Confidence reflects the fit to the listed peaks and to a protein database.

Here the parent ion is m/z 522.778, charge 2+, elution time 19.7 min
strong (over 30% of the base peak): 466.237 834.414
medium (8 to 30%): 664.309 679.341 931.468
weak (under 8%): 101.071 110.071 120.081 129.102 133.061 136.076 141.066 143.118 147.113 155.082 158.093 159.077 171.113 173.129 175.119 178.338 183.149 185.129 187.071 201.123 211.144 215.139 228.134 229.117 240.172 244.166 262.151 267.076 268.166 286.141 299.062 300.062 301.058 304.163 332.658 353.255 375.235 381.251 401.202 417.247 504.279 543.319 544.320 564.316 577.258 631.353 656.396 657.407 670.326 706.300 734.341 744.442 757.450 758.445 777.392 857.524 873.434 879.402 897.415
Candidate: LPGIC(cam)ELSR
Confidence: 99%
Modifications: carbamidomethylation on C5 | Chemical formula: C44H77N13O14S | Theoretical neutral mass: 1043.5434 Da | Explained intensity: 72% | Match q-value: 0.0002 | Protein's organism: Vibrio cholerae | Measured neutral mass: 1043.541 Da | Order not shown by the fragments: none
Ions assigned: int GI-CO = 143.118, int PG = 155.082, y1-NH3 = 158.093, int GI = 171.113, int LS-CO = 173.129, y1 = 175.119, a2 = 183.149, int LS = 201.123, b2 = 211.144, a3 = 240.172, y2 = 262.151, b3 = 268.166, y5²⁺ = 332.658, a4 = 353.255, y3 = 375.235, b4 = 381.251, y8²⁺ = 466.237, y4 = 504.279, y5 = 664.309, b6 = 670.326, y6 = 777.392, y7 = 834.414, y8 = 931.468

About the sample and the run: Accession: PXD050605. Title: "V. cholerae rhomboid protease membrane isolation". The sample is from Vibrio cholerae O1 biovar El Tor str. N16961. Proteins were cut into peptides with trypsin. Instrument of acquisition: Orbitrap Fusion Lumos.